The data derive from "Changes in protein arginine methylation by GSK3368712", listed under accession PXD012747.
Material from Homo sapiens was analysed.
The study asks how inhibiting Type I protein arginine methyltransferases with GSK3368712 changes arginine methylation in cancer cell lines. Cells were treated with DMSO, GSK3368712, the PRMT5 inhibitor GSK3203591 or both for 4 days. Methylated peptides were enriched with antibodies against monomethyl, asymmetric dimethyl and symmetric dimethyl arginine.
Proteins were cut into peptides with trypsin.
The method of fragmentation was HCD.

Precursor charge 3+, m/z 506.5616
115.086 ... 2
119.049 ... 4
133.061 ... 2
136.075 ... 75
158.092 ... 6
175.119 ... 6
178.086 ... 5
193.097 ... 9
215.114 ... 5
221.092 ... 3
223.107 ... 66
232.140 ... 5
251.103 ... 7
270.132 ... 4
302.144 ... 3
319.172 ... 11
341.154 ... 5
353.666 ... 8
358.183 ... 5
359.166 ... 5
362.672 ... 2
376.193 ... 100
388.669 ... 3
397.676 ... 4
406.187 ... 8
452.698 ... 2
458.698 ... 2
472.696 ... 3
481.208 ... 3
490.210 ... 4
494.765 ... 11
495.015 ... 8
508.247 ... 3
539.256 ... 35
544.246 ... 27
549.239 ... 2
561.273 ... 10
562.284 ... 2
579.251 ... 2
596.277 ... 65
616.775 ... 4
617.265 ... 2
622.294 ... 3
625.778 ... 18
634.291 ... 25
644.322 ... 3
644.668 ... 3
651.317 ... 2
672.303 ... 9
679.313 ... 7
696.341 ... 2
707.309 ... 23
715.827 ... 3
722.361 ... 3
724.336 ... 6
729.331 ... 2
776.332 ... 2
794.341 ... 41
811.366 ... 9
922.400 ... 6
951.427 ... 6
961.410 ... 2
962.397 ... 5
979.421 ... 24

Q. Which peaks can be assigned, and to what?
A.
| m/z | ion |
|---|---|
| 175.119 | y1+ |
| 232.140 | y2+ |
| 319.172 | y3+ |
| 376.193 | y4+ |
| 539.256 | y5+ |
| 270.132 | y5++ |
| 596.277 | y6+ |
| 724.336 | y7+ |
| 362.672 | y7++ |
| 634.291 | y13++ |
| 715.827 | y14++ |
| 251.103 | b2+ |
| 508.247 | b4+ |
| 622.294 | b6+ |
| 679.313 | b7+ |
| 794.341 | b8+ |
| 397.676 | b8++ |
| 922.400 | b9+ |
| 979.421 | b10+ |
| 490.210 | b10++ |
| 158.092 | y1-NH3+ |
| 215.114 | y2-NH3+ |
| 302.144 | y3-NH3+ |
| 358.183 | y4-H2O+ |
| 359.166 | y4-NH3+ |
| 579.251 | y6-NH3+ |
| 707.309 | y7-NH3+ |
| 353.666 | y7-H2O++ |
| 625.778 | y13-NH3++ |
| 776.332 | b8-H2O+ |
| 388.669 | b8-H2O++ |
| 452.698 | b9-H2O++ |
| 961.410 | b10-H2O+ |
| 962.397 | b10-NH3+ |
| 481.208 | b10-H2O++ |
| 223.107 | a2+ |
| 651.317 | a7+ |
| 951.427 | a10+ |
| 193.097 | internal-GY-CO |
| 221.092 | internal-GY |
| 136.075 | immonium Y |

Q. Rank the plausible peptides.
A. SYSR[Methyl]GGGDQGYGSGR (prob. 99%)

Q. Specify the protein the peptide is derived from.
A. RNA-binding protein 3 (RBM3, P98179), residues 102 to 116.

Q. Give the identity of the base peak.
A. At m/z 376.193: y4+, corresponding to the last 4 residues (GSGR), charge 1+.